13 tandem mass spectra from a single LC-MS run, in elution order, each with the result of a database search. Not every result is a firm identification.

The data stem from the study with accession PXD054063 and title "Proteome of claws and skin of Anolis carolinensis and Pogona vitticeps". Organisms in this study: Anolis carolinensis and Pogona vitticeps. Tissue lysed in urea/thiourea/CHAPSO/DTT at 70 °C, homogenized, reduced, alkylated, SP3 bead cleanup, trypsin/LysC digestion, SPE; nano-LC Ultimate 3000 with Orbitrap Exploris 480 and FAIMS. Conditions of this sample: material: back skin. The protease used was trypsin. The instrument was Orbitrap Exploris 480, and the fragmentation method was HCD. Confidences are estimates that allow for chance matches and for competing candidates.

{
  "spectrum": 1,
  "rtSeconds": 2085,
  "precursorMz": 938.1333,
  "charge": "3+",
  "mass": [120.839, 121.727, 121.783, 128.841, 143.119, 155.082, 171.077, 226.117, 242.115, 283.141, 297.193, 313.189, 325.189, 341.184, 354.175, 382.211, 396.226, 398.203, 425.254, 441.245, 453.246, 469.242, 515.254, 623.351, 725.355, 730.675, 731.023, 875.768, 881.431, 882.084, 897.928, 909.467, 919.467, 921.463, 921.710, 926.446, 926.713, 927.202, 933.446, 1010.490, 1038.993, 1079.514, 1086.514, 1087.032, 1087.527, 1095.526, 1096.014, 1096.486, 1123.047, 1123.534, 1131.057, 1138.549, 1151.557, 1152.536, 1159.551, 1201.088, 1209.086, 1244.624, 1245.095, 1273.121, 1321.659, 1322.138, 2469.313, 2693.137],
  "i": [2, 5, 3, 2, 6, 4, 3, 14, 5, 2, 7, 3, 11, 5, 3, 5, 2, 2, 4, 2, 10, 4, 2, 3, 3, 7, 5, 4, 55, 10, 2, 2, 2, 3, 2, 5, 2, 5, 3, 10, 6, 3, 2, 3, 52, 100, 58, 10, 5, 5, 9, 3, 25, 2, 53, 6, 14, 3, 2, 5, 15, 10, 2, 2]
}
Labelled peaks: a2 143.119, internal GAP(+15.99) 242.115, internal GPAG 283.141, a4 297.193, b4 325.189, internal VGAP(+15.99) 341.184, internal PGAVG 382.211, b5 396.226, internal PGAVGA 453.246, b8 623.351, y31^3 881.431, y20^2 897.928, y21^2 926.446, y11 1010.490, y24^2 1038.993, y25-18^2 1086.514, y25^2 1095.526, y26^2 1131.057, y13 1138.549, y27^2 1159.551, y28^2 1209.086, y29^2 1244.624, y30^2 1273.121, y31^2 1321.659
Potential peptides: {"GIPGAVGAP(+15.99)GPAGGAGERGEAGPAGQAGPP(+15.99)GSR": "35%"}

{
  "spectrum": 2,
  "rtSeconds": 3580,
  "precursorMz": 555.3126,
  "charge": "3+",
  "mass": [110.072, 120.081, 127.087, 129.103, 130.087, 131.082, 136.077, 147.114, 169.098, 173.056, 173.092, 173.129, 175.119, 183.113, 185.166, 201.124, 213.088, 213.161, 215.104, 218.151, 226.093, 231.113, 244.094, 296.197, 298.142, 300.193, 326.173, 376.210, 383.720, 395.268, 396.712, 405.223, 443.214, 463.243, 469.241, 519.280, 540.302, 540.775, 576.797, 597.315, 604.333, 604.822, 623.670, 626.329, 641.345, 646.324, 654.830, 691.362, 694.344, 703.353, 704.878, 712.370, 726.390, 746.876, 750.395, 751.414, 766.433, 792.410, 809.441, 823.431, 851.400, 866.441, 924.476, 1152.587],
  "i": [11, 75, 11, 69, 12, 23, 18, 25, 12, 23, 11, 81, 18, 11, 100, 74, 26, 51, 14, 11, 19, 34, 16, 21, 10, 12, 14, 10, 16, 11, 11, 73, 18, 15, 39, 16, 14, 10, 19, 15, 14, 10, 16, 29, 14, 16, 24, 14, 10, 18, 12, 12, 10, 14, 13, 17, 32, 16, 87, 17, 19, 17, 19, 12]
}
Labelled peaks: immonium H 110.072, y1 175.119, a2 185.166, b2 213.161, b3-18 296.197, internal VTV 300.193, internal LDP 326.173, b4-18 395.268, y7-17^2 396.712, y7^2 405.223, internal VDLD 443.214, y9^2 519.280, y4 540.302, y10^2 576.797, y11^2 626.329, y5 641.345, y13^2 726.390, y7-17 792.410, y7 809.441, y8 924.476, y10 1152.587
Potential peptides: {"LVTVVDLDPATHGK(+43.01)R": "90%"}
Taxon: Pogona vitticeps

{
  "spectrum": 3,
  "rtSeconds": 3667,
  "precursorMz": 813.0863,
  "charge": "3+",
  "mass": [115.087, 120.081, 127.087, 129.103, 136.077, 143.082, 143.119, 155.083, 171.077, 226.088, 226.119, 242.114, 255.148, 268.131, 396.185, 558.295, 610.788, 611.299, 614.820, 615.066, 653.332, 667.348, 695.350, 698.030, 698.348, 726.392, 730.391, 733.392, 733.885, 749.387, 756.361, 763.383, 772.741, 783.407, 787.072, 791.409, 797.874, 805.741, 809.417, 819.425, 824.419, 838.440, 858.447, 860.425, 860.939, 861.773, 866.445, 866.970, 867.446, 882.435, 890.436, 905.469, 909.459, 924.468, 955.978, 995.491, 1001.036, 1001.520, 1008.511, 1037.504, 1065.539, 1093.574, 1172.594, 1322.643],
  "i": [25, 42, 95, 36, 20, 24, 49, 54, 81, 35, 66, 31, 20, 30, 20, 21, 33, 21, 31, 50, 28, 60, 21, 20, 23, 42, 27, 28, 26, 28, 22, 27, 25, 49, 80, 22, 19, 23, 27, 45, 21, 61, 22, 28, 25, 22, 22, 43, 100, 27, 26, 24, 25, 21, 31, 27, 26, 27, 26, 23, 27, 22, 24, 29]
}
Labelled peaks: a2 143.119, y6 558.295, y8 726.392, y9 783.407, y19^2 860.425, y21^2 924.468, y11 1008.511, y12 1065.539, b14 1172.594, y15 1322.643
Potential peptides: {"IGPPGPAGAPGDKGEAGPQGPAGPTGAR": "90%"}
Taxon: Pogona vitticeps

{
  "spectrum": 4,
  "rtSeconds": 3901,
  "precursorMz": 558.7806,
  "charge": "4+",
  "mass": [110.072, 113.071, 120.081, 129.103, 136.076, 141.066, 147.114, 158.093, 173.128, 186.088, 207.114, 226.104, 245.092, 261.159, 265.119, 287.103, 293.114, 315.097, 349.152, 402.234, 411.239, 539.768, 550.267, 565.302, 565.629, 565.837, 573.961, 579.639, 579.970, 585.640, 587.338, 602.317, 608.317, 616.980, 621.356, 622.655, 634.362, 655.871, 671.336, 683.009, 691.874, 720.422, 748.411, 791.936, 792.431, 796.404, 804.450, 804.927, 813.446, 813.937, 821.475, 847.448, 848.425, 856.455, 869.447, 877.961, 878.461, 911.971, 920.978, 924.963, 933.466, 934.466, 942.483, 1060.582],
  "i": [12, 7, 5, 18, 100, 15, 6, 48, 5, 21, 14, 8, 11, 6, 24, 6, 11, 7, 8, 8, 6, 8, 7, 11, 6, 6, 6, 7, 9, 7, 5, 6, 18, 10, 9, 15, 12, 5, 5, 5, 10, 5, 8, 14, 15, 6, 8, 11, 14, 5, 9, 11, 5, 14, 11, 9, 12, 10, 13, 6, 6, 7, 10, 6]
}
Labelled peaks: immonium H 110.072, y1-18 129.103, immonium Y 136.076, y1 147.114, a2 158.093, b2 186.088, y2 261.159, b3 349.152, y14^3 585.640, y9^2 587.338, y10^2 655.871, y16^3 683.009, y13-17^2 804.927, y13^2 813.446, y14-17^2 869.447, y14^2 877.961, y14^2 iso1 878.461, y15-18^2 933.466, y15^2 942.483, y8 1060.582
Potential peptides: {"NAYEESLDHLETLK(+43.01)RENK": "55%"}

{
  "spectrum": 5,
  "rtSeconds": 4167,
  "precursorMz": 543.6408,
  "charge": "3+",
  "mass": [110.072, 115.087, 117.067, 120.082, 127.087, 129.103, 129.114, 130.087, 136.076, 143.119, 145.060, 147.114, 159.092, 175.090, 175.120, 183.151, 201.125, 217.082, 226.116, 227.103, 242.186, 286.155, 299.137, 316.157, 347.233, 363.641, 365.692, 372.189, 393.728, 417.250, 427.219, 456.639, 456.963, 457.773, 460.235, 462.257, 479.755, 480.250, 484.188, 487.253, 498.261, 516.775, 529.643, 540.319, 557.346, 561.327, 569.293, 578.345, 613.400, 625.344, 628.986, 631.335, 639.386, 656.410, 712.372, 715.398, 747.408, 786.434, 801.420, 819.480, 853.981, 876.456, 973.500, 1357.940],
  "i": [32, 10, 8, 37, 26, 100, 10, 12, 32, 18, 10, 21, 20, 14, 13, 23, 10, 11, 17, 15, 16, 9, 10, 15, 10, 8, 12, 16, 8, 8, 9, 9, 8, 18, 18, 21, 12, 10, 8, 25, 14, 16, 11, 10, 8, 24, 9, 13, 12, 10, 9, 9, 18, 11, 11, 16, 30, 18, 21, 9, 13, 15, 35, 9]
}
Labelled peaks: a2 117.067, y1-18 129.103, y1-17 130.087, b2 145.060, y1 147.114, immonium W 159.092, b3-17 299.137, b3 316.157, y3 347.233, y6-17^2 365.692, y4 462.257, y8^2 487.253, b5-17 540.319, b5 557.346, y5 561.327, b6-17 639.386, b6 656.410, y6 747.408, y7 876.456, y8 973.500
Potential peptides: {"SGK(+43.01)LKVPEWVDTVK": "45%", "SGKLK(+43.01)VPEWVDTVK": "35%", "(+43.01)-SGKLKVPEWVDTVK": "10%"}
Taxon: Pogona vitticeps

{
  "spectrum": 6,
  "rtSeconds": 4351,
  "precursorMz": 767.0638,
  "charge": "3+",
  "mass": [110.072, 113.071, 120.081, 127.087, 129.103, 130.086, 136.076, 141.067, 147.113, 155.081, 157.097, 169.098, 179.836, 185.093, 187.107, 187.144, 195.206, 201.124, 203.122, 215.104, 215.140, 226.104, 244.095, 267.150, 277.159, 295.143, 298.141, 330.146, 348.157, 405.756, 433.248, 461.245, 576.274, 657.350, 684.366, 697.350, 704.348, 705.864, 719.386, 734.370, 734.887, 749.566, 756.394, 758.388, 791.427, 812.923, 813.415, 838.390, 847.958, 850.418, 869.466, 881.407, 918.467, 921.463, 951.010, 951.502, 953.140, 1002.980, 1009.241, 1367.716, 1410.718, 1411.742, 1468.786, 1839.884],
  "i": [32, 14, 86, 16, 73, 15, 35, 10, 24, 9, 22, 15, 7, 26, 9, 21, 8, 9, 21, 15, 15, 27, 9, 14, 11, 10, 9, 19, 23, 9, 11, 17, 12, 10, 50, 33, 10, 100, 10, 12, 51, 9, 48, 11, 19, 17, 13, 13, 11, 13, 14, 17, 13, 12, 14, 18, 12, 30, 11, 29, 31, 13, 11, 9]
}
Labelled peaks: immonium H 110.072, y1-18 129.103, y1-17 130.086, immonium Y 136.076, y1 147.113, a2 187.107, b2 215.104, internal PSY-18 330.146, internal PSY 348.157, internal PSYL 461.245, y12-17^2 697.350, y12^2 705.864, y5 719.386, b14^2 734.370, y13^2 756.394, y14^2 812.923, y15^2 869.466, y16^2 951.010, y12 1410.718
Potential peptides: {"VDPSYLLTPGESAHLQC(+57.02)K(+43.01)IK": "35%"}

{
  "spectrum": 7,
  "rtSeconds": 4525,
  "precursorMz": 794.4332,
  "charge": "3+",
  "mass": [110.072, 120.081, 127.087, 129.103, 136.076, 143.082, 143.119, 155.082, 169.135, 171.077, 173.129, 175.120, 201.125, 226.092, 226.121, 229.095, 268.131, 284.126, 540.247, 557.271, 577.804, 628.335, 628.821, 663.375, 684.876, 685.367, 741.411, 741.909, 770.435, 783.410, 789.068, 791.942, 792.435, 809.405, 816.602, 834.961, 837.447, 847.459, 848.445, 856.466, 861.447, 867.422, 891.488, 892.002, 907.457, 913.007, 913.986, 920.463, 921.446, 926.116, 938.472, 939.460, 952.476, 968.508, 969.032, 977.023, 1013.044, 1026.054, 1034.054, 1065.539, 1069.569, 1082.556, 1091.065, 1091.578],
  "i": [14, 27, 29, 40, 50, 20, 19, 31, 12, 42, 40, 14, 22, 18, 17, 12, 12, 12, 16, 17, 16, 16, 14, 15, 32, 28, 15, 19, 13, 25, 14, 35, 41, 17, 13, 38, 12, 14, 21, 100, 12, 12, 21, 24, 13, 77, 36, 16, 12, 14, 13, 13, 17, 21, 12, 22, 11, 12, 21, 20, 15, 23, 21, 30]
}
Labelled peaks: a2 173.129, y1 175.120, b2 201.125, internal PEG 284.126, b5-17 540.247, b5 557.271, y10^2 577.804, y11^2 628.335, y12^2 684.876, y13^2 741.411, y13^2 iso1 741.909, y14^2 791.942, y15-18^2 847.459, y15^2 856.466, y16^2 913.007, y17-17^2 968.508, y17^2 977.023, y18^2 1034.054, y19-17^2 1082.556, y19^2 1091.065
Potential peptides: {"SLNNQIETLLTPEGSRK(+43.01)NPAR": "60%"}

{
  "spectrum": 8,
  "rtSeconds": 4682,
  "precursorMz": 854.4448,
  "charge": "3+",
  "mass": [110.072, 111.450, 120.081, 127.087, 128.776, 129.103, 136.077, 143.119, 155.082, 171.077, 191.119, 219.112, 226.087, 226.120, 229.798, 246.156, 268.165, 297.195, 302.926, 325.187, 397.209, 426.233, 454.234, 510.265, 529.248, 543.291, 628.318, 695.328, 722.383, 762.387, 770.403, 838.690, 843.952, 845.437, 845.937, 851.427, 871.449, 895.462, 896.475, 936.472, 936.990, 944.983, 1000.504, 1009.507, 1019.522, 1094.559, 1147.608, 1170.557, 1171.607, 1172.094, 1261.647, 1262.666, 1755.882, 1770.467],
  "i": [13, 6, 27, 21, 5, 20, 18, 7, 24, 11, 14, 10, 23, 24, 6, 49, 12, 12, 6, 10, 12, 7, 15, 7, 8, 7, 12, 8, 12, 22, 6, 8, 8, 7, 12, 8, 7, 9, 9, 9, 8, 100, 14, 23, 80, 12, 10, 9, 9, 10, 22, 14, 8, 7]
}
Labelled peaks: immonium F 120.081, internal GP-28 127.087, internal GP 155.082, a2 191.119, b2 219.112, y2 246.156, internal PGL 268.165, internal GPGL 325.187, internal PGLE 397.209, internal KPAE 426.233, y9^2 510.265, internal PTGC(+57.02)I 529.248, b6 543.291, y6 722.383, b15-18^2 762.387, y15^2 845.937, y7 851.427, y17-17^2 936.472, y17^2 944.983, y18-18^2 1000.504, y18^2 1009.507, y9 1019.522, y20^2 1094.559, y10 1147.608, y22^2 1171.607, y11 1261.647
Potential peptides: {"AFGPGLEPTGC(+57.02)IVNKPAEFTIDAR with an M+1 precursor": "90%"}
Taxon: Pogona vitticeps

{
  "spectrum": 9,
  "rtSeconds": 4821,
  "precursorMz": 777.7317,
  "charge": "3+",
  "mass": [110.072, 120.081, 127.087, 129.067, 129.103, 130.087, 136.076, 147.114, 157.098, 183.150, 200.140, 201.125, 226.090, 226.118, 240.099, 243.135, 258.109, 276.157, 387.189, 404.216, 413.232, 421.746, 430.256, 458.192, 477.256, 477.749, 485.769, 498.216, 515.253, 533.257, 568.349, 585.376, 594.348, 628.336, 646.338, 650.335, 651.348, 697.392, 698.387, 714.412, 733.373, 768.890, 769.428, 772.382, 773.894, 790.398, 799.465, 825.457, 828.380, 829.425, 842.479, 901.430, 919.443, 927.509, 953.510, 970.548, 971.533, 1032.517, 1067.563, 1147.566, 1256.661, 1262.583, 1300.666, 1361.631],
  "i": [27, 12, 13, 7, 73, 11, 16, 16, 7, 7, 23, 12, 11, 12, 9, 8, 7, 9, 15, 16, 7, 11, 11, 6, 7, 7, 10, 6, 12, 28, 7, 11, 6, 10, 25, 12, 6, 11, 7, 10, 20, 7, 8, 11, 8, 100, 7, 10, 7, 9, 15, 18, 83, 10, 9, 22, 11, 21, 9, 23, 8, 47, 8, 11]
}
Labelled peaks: y1-18 129.103, y1-17 130.087, y1 147.114, b2 200.140, internal SL 201.125, internal EQ-18 240.099, internal LE 243.135, internal EQ 258.109, y2 276.157, y3-17 387.189, y3 404.216, b7-17^2 413.232, b7^2 421.746, internal QVDD 458.192, b8-17^2 477.256, b8^2 485.769, y4-18 515.253, y4 533.257, b5-17 568.349, b5 585.376, y5-18 628.336, y5 646.338, b11^2 650.335, b6-17 697.392, b6 714.412, y6 733.373, y7-18 772.382, y7 790.398, b7-17 825.457, b7 842.479, y8-18 901.430, y8 919.443, b8-17 953.510, b8 970.548, y9 1032.517, y10 1147.566, y11 1262.583, y12 1361.631
Potential peptides: {"AKTK(+43.01)LEQQVDDLEGSLEQEK": "75%", "AK(+43.01)TKLEQQVDDLEGSLEQEK": "15%"}

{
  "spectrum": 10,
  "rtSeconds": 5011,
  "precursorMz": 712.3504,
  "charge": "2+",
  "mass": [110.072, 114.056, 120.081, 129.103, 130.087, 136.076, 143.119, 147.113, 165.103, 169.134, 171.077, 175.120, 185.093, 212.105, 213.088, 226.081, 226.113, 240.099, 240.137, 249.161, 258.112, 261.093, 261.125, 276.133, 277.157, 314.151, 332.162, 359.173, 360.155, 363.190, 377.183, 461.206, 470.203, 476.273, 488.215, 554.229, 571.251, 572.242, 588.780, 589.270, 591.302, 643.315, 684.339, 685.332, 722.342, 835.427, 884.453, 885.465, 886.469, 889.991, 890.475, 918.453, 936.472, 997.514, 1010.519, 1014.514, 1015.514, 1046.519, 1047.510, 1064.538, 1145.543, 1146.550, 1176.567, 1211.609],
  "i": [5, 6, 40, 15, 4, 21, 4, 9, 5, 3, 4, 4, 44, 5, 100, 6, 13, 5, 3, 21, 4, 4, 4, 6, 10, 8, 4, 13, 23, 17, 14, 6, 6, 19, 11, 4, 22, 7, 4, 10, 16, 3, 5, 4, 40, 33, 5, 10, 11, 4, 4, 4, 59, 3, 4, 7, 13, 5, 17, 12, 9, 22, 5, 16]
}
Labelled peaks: immonium F 120.081, y1-18 129.103, y1-17 130.087, y1 147.113, a2 185.093, b2 213.088, a3 332.162, internal FQT-18 359.173, b3 360.155, y3 363.190, internal FQT 377.183, internal TIMD 461.206, b4-18 470.203, y4 476.273, b4 488.215, b5-18 571.251, b5-17 572.242, b5 589.270, y5 591.302, b6-18 684.339, b6-17 685.332, y6 722.342, y7 835.427, y8-18 918.453, y8 936.472, y9-18 1046.519, y9-17 1047.510, y9 1064.538, y10 1211.609
Potential peptides: {"(+26.02)-ADFQTIMDLSEK": "85%"}
Taxon: Pogona vitticeps

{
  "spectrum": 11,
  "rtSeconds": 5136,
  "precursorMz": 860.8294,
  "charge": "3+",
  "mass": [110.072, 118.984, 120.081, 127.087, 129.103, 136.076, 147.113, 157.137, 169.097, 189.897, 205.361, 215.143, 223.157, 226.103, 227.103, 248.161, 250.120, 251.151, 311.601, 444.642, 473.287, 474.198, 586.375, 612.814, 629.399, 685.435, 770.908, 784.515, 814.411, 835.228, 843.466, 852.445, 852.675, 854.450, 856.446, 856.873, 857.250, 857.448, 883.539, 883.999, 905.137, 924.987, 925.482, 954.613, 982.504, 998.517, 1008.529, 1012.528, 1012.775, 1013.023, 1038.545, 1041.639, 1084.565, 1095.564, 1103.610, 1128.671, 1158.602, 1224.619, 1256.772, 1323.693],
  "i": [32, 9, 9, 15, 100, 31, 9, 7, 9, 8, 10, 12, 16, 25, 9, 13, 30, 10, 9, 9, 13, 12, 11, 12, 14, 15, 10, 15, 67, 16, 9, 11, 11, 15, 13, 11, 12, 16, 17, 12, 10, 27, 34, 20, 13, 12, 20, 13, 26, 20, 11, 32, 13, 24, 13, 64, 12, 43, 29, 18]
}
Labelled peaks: y5 473.287, b4 474.198, y6 586.375, b11^2 612.814, y7 685.435, y8 784.515, b7 814.411, y18^2 883.539, y10 954.613, b9 982.504, y11 1041.639, b10 1095.564, y12 1128.671, b11 1224.619, y13 1256.772, b12 1323.693
Potential peptides: {"SRDDVLQPALEVKSSGIVVLAVGAR with an M+1 precursor": "99%"}
Taxon: Pogona vitticeps

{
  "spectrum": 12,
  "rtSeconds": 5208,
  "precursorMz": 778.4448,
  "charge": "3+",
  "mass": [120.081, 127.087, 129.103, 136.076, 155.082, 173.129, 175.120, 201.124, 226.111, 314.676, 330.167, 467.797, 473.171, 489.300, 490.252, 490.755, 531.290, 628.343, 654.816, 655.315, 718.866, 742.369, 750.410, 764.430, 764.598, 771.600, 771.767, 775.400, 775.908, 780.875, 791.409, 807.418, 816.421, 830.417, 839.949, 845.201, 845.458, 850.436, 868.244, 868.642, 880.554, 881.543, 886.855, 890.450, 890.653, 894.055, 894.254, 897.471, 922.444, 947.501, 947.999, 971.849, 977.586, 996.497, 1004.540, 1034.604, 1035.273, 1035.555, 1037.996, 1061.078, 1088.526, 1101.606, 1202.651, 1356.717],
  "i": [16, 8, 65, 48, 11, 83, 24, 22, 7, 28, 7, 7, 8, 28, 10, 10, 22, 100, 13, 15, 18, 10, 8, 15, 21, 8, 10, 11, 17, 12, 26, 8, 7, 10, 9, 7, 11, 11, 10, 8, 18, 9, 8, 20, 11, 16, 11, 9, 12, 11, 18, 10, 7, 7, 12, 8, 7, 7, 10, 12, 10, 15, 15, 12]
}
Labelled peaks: immonium F 120.081, y1 175.120, y8^2 489.300, b14-17^2 718.866, b15^2 775.908, y8 977.586, y9 1034.604, b10 1101.606, b11 1202.651, b13 1356.717
Potential peptides: {"TGFVNVRVLDTPGPPINLK(+43.01)PR": "30%"}

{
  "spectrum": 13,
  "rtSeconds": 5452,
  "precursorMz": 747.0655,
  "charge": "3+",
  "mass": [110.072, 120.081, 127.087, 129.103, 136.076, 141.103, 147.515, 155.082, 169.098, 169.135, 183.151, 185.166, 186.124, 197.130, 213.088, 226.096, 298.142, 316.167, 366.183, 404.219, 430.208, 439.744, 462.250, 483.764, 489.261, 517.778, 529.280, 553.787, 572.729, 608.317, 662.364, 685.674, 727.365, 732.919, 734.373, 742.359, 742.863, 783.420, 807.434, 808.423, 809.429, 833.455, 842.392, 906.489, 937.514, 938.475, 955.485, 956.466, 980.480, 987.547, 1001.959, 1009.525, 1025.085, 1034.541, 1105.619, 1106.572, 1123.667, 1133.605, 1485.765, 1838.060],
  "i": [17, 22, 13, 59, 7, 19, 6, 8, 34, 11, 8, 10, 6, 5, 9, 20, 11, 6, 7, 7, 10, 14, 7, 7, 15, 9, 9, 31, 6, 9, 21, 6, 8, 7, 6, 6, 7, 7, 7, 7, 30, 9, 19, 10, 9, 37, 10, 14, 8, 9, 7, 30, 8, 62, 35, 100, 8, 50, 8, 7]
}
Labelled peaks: immonium F 120.081, a2 127.087, internal PA-28 141.103, b2 155.082, internal PA 169.098, internal VP-28 169.135, internal VP 197.130, internal PAE 298.142, b5 366.183, b9^2 404.219, y3 462.250, b11^2 489.261, b12^2 517.778, y9^2 553.787, y5 662.364, y6 809.429, b10 906.489, y17^2 937.514, y7 938.475, y8 1009.525, b12 1034.541, a13 1105.619, y9 1106.572, b13 1133.605
Potential peptides: {"(+26.02)-AGGPGLDRGVAGVPAEFSIWTR": "80%"}